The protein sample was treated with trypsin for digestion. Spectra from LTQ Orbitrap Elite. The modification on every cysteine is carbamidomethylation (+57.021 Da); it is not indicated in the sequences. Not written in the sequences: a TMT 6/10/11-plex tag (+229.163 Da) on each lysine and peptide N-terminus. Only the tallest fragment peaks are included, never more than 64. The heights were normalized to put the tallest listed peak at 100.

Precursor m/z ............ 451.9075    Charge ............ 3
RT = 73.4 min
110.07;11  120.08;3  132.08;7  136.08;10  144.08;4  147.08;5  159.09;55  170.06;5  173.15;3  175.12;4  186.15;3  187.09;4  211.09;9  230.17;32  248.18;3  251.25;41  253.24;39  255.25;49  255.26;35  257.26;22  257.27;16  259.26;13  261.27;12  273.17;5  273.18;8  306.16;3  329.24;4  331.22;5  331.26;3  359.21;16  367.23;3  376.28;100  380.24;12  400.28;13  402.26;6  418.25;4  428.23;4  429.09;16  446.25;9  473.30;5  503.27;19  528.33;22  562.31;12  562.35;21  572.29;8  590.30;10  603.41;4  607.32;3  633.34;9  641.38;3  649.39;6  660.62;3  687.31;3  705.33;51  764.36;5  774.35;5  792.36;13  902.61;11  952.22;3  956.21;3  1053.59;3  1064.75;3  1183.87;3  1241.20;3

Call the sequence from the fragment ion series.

At charge 3+, a precursor m/z of 451.9075 gives a neutral mass of 1352.701 Da.

y-ion ladder, read starting at the C-terminus, from H2O plus a proton (19.018):
y1 376.28: +357.26 = K(+229.16)
y2 562.35: +186.07 = W
y3 649.39: +87.04 = S
From the last y ion to the intact peptide (MH+): 704.32 = an unassigned stretch

Reading from the N-terminal end, the b series starts at a proton (1.007):
b1 359.21: +358.20 = E with the terminal +229.16
b2 446.25: +87.04 = S
b3 503.27: +57.02 = G
b4 590.30: +87.03 = S
b5 705.33: +115.03 = D
b6 792.36: +87.03 = S
Spacing between the final b ion and MH+ minus water: 543.34 = a mass that would fit K(+229.16) + W

The peptide matched here is ESGSDSWK; its mass is calculated as 1352.698 Da.

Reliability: 99%
Fragment annotation:
159.09 → imm. W
230.17 → cleaved tag
273.17 → y2-NH3 2+
331.22 → a1
359.21 → b1
376.28 → y1
418.25 → a2
428.23 → b2-H2O
446.25 → b2
503.27 → b3
562.35 → y2
572.29 → b4-H2O
590.30 → b4
649.39 → y3
687.31 → b5-H2O
705.33 → b5
764.36 → a6
774.35 → b6-H2O
792.36 → b6